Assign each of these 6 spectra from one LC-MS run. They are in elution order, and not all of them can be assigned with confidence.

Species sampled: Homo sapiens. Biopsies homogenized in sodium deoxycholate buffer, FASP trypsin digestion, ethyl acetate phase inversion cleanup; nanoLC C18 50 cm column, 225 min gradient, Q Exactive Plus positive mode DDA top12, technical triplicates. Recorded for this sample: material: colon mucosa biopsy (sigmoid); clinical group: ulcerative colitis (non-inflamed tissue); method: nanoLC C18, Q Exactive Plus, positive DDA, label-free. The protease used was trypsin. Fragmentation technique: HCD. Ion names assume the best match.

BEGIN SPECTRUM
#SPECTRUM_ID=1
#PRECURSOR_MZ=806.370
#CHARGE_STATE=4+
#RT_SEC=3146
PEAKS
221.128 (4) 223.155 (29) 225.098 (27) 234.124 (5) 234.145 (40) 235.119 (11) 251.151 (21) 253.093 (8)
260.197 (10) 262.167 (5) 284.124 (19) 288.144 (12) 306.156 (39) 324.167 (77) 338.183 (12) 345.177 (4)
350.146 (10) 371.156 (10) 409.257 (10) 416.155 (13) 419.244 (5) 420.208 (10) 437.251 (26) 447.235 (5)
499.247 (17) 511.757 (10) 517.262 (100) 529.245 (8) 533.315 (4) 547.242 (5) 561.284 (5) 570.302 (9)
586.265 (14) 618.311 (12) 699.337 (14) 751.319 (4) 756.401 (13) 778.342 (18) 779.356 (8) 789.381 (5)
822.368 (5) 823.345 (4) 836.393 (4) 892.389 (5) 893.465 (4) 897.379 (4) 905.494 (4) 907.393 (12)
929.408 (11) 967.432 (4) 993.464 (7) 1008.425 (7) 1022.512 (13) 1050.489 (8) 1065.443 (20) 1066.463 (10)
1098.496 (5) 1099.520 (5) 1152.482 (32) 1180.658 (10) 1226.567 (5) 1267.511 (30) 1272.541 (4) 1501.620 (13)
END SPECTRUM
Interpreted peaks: 234.145 is y2 +SK, 420.208 is y4 +GE, 517.262 is y5 +P, 618.311 is y6 +T, 778.342 is y7 +C(cam), 907.393 is y8 +E, 1008.425 is y9 +T, 1065.443 is y10 +G, 1152.482 is y11 +S, 1267.511 is y12 +D, 1501.620 is y14 +PH, 751.319 is y14 2+, 823.345 is y16 2+ +GS, 324.167 is b3 +VSH, 437.251 is b4 +I, 756.401 is b7 +TFA, 893.465 is b8 +H, 447.235 is b8 2+, 1022.512 is b9 +E, 511.757 is b9 2+, 561.284 is b10 2+ +V, 345.177 is y3-H2O, 499.247 is y5-H2O, 306.156 is b3-H2O, 419.244 is b4-H2O, 1098.496 is b21-H2O 2+, 409.257 is a4, 223.155 is HI-CO internal, 225.098 is SH internal, 235.119 is PH internal, 251.151 is HI internal, 253.093 is HD internal, 284.124 is PGE internal, 338.183 is SHI internal, 350.146 is PHD internal, 371.156 is PGES internal
Candidate: VSHITFAHEVGHNFGSPHDSGTEC(cam)TPGESK via the M+1 peak [favoured, 70%]; else VSHITFAHEVGHN(deam)FGSPHDSGTEC(cam)TPGESK [outside chance, 20%]
Deamidation and a 13C precursor both add about 1 Da.

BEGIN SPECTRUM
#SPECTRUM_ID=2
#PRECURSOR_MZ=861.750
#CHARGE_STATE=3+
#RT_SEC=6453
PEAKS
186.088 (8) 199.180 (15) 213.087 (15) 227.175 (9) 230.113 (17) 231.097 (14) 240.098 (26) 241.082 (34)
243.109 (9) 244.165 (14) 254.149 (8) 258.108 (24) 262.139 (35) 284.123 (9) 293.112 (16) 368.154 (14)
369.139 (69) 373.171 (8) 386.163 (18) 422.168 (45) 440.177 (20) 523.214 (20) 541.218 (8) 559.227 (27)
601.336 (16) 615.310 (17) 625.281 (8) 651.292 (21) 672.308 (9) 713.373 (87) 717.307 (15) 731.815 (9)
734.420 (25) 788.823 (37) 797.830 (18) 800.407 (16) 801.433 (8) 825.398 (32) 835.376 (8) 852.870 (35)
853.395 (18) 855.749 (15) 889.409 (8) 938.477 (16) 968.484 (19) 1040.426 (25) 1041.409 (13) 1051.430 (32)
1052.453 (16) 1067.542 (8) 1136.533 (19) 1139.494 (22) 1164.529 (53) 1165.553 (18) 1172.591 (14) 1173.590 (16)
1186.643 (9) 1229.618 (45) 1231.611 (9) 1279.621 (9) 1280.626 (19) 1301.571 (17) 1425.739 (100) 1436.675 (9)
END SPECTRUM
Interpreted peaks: 262.139 is y2 +DK, 625.281 is y5 +AYE, 825.398 is y7 +SL, 938.477 is y8 +L, 1172.591 is y10 +PH, 1229.618 is y11 +G, 615.310 is y11 2+, 1425.739 is y13 +PV, 713.373 is y13 2+, 258.108 is b2 +QE, 386.163 is b3 +Q, 373.171 is y3-H2O, 240.098 is b2-H2O, 241.082 is b2-NH3, 368.154 is b3-H2O, 369.139 is b3-NH3, 440.177 is b4-NH3, 1040.426 is b10-H2O, 1041.409 is b10-NH3, 1139.494 is b11-H2O, 230.113 is a2, 186.088 is NA internal, 213.087 is TE-H2O internal, 231.097 is TE internal, 243.109 is NAG internal, 254.149 is GVP internal, 293.112 is YE internal, 1173.590 is y10 isotope
Candidate: QEQATEENAGVPVGPHLSLAYEDK via the M+1 peak [probable, 90%]

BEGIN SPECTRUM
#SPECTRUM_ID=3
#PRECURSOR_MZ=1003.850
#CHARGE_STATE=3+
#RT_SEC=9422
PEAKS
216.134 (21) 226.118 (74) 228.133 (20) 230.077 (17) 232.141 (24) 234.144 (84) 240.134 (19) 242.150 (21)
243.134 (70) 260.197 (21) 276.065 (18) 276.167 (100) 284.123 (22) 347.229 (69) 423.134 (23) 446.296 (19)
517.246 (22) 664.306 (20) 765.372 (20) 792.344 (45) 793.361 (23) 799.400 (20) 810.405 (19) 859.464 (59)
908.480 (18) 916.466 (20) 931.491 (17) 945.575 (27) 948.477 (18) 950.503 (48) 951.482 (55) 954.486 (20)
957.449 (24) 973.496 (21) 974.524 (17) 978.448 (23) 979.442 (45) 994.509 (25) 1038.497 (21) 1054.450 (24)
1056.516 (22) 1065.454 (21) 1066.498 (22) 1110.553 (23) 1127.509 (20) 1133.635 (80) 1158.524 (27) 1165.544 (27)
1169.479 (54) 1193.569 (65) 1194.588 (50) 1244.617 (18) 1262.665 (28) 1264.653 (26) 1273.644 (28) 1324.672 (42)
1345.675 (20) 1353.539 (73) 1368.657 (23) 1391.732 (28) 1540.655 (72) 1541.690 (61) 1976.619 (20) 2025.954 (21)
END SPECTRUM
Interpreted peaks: 234.144 is y2 +SK, 347.229 is y3 +L, 446.296 is y4 +V, 945.575 is y9, 1133.635 is y11 +ST, 1262.665 is y12 +E, 908.480 is y17 2+, 517.246 is b4, 664.306 is b5 +F, 793.361 is b6 +E, 978.448 is b8 +NA, 1065.454 is b9 +S, 1193.569 is b10 +K, 216.134 is y2-H2O, 423.134 is C(cam)DF internal
Candidate: KIC(cam)DFENASKPQSIQESTGSIIEVLSK via the M+1 peak [probable, 90%]

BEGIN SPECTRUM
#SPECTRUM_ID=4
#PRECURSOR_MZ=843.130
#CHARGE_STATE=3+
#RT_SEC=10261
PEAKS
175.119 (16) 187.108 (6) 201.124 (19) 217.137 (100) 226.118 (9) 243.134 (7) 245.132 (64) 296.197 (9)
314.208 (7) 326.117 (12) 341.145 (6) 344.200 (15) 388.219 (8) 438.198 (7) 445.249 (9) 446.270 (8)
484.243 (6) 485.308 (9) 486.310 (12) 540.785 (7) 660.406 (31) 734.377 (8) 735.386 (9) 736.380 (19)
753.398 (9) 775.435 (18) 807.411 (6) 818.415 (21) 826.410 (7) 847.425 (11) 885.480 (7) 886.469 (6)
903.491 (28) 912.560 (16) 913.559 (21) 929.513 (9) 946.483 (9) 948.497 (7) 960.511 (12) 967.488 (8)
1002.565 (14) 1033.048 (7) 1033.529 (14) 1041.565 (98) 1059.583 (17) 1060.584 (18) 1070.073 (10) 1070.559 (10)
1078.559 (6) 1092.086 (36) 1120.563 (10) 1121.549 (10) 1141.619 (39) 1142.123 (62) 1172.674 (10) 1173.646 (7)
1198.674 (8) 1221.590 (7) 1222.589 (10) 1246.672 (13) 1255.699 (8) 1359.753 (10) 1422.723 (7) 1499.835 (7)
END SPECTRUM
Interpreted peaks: 175.119 is y1 +R, 446.270 is y4 +TAV, 660.406 is y6 +TL, 775.435 is y7 +D, 388.219 is y7 2+, 903.491 is y8 +Q, 1002.565 is y9 +V, 1172.674 is y11 +GI, 1499.835 is y14 +PVM, 885.480 is y16 2+ +NR, 1041.565 is y19 2+ +PQS, 1092.086 is y20 2+ +T, 1141.619 is y21 2+ +V, 245.132 is b2 +MI, 344.200 is b3 +V, 445.249 is b4 +T, 886.469 is y8-NH3, 1033.048 is y19-NH3 2+, 217.137 is a2, 201.124 is VT internal, 226.118 is PQ internal, 296.197 is IVT-H2O internal, 314.208 is IVT internal, 1142.123 is y21 2+ isotope
Candidate: MIVTPQSNRPVMGIVQDTLTAVR via the M+1 peak [probable, 90%]

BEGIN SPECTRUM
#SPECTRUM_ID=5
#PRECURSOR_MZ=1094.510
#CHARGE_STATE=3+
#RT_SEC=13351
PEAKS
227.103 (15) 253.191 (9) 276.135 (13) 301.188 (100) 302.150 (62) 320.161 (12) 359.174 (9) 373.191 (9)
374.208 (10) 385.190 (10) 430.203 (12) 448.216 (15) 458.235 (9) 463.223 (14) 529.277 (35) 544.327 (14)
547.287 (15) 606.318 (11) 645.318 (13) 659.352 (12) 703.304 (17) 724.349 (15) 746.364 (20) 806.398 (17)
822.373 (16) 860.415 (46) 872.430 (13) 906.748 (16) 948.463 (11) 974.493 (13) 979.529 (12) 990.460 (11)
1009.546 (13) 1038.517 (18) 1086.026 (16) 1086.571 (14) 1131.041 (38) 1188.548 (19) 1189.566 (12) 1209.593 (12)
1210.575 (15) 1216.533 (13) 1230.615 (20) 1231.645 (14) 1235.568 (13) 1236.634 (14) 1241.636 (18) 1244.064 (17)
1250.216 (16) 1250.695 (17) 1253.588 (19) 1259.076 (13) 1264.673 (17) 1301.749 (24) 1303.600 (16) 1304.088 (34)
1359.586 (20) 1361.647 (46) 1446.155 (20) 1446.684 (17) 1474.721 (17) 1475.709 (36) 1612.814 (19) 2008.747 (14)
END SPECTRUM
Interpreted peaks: 301.188 is y3 +GPK, 645.318 is y6 +TQD, 746.364 is y7 +T, 860.415 is y8 +N, 1086.571 is y10 +II, 1361.647 is y12 +C(cam)D, 1474.721 is y13 +I, 806.398 is y14 2+ +H, 1131.041 is y19 2+, 1188.548 is y20 2+ +D, 1303.600 is y22 2+ +TE, 320.161 is b3 +ATF, 448.216 is b5 +AG, 547.287 is b6 +V, 1244.064 is y21-H2O 2+, 302.150 is b3-H2O, 373.191 is b4-H2O, 430.203 is b5-H2O, 529.277 is b6-H2O, 1259.076 is b22-H2O 2+, 276.135 is QF internal
Candidate: ATFAGVQTEDWGQFMHIC(cam)DIINTTQDGPK via the M+1 peak [probable, 85%]

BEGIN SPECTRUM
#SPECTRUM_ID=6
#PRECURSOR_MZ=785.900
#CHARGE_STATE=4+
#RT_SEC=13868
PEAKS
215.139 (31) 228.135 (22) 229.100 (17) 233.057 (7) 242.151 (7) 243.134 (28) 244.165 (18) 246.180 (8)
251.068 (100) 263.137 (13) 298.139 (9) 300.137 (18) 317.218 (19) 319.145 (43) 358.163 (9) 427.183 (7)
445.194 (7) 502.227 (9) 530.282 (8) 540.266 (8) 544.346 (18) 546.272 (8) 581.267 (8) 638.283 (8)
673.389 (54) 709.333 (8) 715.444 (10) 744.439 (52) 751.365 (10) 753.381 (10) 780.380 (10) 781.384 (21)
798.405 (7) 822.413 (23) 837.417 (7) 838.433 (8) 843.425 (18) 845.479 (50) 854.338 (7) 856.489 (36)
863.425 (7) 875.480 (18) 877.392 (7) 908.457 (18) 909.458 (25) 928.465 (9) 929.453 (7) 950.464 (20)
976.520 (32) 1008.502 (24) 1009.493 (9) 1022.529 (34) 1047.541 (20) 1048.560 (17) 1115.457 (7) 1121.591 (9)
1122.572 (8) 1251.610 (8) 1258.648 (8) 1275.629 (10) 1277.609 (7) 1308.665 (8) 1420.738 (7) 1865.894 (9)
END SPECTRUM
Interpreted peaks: 246.180 is y2 +VK, 317.218 is y3 +A, 544.346 is y5 +NL, 673.389 is y6 +E, 744.439 is y7 +A, 845.479 is y8 +T, 976.520 is y9 +M, 1047.541 is y10 +A, 1275.629 is y12 +PM, 1009.493 is y27 3+, 243.134 is b2 +LE, 358.163 is b3 +D, 445.194 is b4 +S, 843.425 is b7 +LWV, 427.183 is b4-H2O, 540.266 is b5-H2O, 215.139 is a2, 781.384 is precursor-NH3 4+, 300.137 is PMA internal, 502.227 is DSLW internal
Candidate: LEDSLWVSLTDQHVQLPMAMTAENLAVK via the M+1 peak [favoured, 75%]; else LEDSLWVSLTDQHVQ(deam)LPMAMTAENLAVK [outside chance, 10%]; else LEDSLWVSLTDQ(deam)HVQLPMAMTAENLAVK [outside chance, 5%]